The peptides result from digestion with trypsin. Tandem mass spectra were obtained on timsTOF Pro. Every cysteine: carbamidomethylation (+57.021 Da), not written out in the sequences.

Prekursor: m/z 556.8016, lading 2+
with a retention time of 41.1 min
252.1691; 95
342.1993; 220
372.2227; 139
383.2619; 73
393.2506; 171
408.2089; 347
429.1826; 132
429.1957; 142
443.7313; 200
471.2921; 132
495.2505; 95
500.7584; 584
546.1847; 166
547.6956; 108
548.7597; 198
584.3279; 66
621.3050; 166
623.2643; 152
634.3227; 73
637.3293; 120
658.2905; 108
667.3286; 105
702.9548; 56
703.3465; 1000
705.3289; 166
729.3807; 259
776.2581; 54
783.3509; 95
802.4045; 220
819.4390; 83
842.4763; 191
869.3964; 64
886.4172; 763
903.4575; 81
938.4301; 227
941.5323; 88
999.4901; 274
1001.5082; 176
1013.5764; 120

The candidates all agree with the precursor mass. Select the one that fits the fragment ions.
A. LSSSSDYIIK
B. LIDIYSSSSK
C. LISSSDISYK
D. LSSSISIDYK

(B)
b and y ion matches: 1 for A, 5 for B, 2 for C and 1 for D.

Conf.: 90%
Fragment assignments:
ion	m/z
b3	342.1993
y4	408.2089
y5	495.2505
y8-NH3	869.3964
y8	886.4172
y9	999.4901